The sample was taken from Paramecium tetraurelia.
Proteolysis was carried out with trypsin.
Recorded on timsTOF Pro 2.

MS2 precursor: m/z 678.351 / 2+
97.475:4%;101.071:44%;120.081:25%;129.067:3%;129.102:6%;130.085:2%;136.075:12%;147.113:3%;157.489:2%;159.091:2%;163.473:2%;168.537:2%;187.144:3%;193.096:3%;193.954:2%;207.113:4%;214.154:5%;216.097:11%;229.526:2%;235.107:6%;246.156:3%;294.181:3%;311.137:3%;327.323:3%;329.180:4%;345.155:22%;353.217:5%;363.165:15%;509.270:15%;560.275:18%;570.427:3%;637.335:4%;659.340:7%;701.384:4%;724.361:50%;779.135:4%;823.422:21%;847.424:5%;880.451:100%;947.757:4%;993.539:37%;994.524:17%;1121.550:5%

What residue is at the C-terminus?
Residue: lysine (K).

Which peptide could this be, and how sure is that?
{"FSQLGVSQTNFK": 0.99}

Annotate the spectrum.
147.11 → y1
294.18 → y2
509.27 → y4
637.34 → y5
724.36 → y6
823.42 → y7
880.45 → y8
993.54 → y9
235.11 → b2
363.17 → b3
847.42 → b8
129.10 → y1-H2O
130.09 → y1-NH3
345.16 → b3-H2O
207.11 → a2
216.10 → int(SQ)
329.18 → int(SQL)
101.07 → Imm-Q
120.08 → Imm-F

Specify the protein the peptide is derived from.
Clathrin heavy chain (GSPATT00011309001, A0CY10), residues 15 to 26; it is shared, with other genes numbering 1.

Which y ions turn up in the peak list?
y1, y2, y4, y5, y6, y7, y8 and y9.